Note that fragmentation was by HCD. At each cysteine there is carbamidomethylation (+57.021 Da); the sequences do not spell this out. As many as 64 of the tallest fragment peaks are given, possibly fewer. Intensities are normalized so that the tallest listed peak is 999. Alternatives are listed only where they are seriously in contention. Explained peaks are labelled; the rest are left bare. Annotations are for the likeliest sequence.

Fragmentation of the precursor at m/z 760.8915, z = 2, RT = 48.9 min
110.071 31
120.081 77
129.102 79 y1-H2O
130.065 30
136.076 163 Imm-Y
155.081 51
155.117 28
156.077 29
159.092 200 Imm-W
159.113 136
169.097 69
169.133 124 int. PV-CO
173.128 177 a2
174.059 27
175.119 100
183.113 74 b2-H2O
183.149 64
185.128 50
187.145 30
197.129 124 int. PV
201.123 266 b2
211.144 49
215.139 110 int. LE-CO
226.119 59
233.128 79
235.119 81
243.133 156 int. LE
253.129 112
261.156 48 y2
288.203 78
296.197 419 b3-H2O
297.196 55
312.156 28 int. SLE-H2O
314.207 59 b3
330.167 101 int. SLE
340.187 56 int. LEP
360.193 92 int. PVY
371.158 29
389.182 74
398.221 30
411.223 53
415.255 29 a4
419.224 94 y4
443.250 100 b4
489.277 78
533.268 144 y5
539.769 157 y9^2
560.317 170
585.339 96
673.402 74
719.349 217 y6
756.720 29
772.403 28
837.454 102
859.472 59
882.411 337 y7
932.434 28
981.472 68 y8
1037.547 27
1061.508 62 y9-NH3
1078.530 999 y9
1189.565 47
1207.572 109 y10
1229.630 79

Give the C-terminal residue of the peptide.
That is lysine (K).

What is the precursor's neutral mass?
1519.768 Da, calculated as (m/z − 1.00728) × 2.

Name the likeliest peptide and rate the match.
1. LSLEPVYWNSANK (near certain)

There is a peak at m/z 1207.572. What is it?
The peak at m/z 1207.572 is assigned to y10, which represents the last 10 residues (EPVYWNSANK), charge 1+.

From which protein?
Ephrin-B3 (EFNB3, Q15768), residues 28 to 40.

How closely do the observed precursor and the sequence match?
Error +0.9 ppm vs. calculated m/z 760.8908.